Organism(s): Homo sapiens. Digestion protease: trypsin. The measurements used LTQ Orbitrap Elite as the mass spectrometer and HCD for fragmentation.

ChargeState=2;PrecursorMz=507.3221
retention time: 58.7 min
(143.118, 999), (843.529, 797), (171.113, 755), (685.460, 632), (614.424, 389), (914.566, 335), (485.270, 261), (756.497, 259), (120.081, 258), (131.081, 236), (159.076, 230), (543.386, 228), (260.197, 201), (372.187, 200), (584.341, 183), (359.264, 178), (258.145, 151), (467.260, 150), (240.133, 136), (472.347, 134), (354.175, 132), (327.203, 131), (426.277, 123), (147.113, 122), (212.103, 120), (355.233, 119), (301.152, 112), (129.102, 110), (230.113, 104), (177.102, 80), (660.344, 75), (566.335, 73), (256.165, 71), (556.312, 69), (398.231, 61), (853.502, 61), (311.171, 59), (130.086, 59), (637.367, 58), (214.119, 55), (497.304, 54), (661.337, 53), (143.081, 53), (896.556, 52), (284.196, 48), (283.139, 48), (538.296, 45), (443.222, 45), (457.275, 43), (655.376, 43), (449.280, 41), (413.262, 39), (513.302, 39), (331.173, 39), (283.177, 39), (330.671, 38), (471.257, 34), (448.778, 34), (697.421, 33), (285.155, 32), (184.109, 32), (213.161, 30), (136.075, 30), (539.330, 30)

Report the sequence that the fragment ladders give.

For the precursor at m/z 507.3221 in charge state 2+, the neutral mass is 1012.630 Da.

Beginning at water plus a proton (19.018), read the y ions from the C-terminus:
y1 147.113: +128.095 = K
y2 260.197: +113.084 = L/I
y3 359.264: +99.067 = V
y4 472.347: +113.083 = L/I
y5 543.386: +71.039 = A
y6 614.424: +71.038 = A
y7 685.460: +71.036 = A
y8 756.497: +71.037 = A
y9 843.529: +87.032 = S
y10 914.566: +71.037 = A
Step from the final y ion to the whole peptide (MH+): 99.07 = V

From a start of one proton (1.007), the b ions read from the N-terminal end:
b2 171.113: +170.106 = a gap, perhaps A + V, or G + L/I
b3 258.145: +87.032 = S
b 471.257: +213.112 = a gap, perhaps G + R, or N + V
b 655.376: +184.119 = a gap, perhaps A + L/I
Delta (MH+ - H2O - last b): 340.25 = a gap (residues unknown)

It matches VASAAAALVLK, which is 1012.628 Da by calculation. The steps do not tell L from I, so the letters chosen there are not shown by the ladders.

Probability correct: 99%
Assignments:
mz,ion
147.113,y1
260.197,y2
359.264,y3
472.347,y4
543.386,y5
614.424,y6
685.460,y7
756.497,y8
843.529,y9
914.566,y10
171.113,b2
258.145,b3
471.257,b6
655.376,b8
129.102,y1-H2O
130.086,y1-NH3
413.262,y9-H2O++
896.556,y10-H2O
448.778,y10-H2O++
240.133,b3-H2O
311.171,b4-H2O
637.367,b8-H2O
143.118,a2
131.081,int. AS-CO
143.081,int. AA
159.076,int. AS
212.103,int. ASA-H2O
213.161,int. LV
214.119,int. AAA
230.113,int. ASA
256.165,int. AAL
284.196,int. ALV
285.155,int. AAAA
301.152,int. ASAA
327.203,int. AAAL
355.233,int. AALV